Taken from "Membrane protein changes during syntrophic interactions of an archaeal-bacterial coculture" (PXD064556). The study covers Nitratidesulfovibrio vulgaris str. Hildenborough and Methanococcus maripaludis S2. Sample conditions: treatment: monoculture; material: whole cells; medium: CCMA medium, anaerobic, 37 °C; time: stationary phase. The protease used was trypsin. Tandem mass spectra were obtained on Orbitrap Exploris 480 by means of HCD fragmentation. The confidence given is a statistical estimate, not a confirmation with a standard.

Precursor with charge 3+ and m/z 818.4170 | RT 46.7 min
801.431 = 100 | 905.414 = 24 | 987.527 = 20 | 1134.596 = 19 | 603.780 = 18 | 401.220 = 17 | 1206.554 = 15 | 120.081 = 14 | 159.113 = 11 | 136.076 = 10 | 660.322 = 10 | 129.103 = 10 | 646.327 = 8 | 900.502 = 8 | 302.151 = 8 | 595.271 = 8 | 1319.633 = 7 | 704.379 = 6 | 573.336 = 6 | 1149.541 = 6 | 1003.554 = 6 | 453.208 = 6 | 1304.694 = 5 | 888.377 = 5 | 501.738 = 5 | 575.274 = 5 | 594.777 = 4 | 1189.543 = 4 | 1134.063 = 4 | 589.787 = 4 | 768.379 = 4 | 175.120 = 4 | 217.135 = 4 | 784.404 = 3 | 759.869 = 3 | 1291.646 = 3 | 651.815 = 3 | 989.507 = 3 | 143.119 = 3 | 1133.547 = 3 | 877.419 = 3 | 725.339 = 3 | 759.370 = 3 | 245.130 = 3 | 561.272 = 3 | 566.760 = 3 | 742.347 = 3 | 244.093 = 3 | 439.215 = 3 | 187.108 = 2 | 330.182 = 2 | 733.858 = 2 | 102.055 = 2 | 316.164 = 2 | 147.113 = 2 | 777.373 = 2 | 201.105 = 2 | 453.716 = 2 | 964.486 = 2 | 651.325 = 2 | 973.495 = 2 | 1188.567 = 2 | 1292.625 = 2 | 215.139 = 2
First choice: QDLRDNYPFGIFSVPMGEIVR 99%
Molecular formula: C111H169N29O32S | Matched intensity: 84% | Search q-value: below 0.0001 | Species: Methanococcus maripaludis | Observed mass: 2452.229 Da
Fragment matches:
175.120	y1
573.336	y5
704.379	y6
801.431	y7
401.220	y7^2
900.502	y8
987.527	y9
1134.596	y10
1304.694	y12
244.093	b2
742.347	b6
905.414	b7
453.208	b7^2
501.738	b8^2
1149.541	b9
575.274	b9^2
1206.554	b10
603.780	b10^2
1319.633	b11
660.322	b11^2
733.858	b12^2
777.373	b13^2
784.404	y7-NH3
888.377	b7-NH3
566.760	b9-NH3^2
1189.543	b10-NH3
594.777	b10-H2O^2
595.271	b10-NH3^2
651.325	b11-H2O^2
651.815	b11-NH3^2
725.339	b12-NH3^2
768.379	b13-H2O^2
877.419	a7
1291.646	a11
159.113	int SV-CO
187.108	int SV
217.135	int PF-CO
245.130	int PF
302.151	int PFG
102.055	Imm-E
120.081	Imm-F
136.076	Imm-Y